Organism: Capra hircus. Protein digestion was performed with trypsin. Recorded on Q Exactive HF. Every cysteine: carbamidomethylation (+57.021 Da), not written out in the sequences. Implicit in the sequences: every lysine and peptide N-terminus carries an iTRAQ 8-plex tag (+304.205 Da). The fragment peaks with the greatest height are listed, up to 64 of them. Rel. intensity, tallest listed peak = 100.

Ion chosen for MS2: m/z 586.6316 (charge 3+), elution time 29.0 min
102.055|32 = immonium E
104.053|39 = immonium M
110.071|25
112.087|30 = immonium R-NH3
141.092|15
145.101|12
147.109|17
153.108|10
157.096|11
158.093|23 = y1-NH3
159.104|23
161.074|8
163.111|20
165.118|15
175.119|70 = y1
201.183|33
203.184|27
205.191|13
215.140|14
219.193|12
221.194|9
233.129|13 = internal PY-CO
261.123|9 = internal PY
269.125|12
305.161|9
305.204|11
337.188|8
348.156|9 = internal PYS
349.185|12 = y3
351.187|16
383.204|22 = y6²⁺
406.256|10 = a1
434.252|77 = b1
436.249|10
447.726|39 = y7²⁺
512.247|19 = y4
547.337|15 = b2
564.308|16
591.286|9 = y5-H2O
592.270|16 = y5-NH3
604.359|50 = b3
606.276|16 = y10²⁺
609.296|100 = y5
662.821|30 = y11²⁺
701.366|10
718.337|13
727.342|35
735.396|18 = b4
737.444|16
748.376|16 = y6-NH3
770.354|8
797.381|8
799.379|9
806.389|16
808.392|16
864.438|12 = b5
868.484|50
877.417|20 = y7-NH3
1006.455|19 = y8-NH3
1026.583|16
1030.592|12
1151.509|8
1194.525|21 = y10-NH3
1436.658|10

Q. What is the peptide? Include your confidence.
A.
* ELGMEERPYSSR: 0.99